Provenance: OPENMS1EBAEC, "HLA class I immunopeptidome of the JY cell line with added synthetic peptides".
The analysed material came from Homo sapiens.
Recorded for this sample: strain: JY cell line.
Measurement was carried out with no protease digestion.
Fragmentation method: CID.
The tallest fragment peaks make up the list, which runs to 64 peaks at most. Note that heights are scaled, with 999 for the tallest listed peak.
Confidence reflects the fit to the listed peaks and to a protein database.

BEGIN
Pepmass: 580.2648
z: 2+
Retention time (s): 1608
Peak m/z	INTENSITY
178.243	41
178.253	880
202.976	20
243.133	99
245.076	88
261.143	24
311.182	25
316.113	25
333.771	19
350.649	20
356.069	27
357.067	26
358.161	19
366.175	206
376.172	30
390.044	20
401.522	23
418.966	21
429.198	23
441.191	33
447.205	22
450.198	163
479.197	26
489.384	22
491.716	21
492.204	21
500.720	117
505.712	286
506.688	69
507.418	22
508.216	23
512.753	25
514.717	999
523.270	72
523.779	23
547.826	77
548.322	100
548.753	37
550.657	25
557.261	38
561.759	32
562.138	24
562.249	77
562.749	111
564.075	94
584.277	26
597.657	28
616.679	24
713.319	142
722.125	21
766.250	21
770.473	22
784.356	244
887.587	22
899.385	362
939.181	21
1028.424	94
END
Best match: GPRSADEADEL
Est. probability: 0.99
Mods: none
Elemental formula: C46H74N14O21
Theoretical neutral mass: 1158.5153 Da
Error: -0.2 ppm
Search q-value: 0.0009
Protein match: Bromo adjacent homology domain-containing 1 protein (BAHD1, Q8TBE0)
Species: Homo sapiens
Neutral mass: 1158.515 Da
Order not fixed by the main ion series: G1-R3, S4-D6
Annotated peaks: 243.133: y2-H2O, 245.076: internal DE, 261.143: y2, 311.182: b3, 316.113: internal ADE, 358.161: y3-H2O, 376.172: y3, 429.198: y4-H2O, 441.191: b9-H2O++, 447.205: y4, 450.198: b9++, 505.712: b10-H2O++, 514.717: b10++, 584.277: b6, 713.319: b7, 784.356: b8, 899.385: b9, 1028.424: b10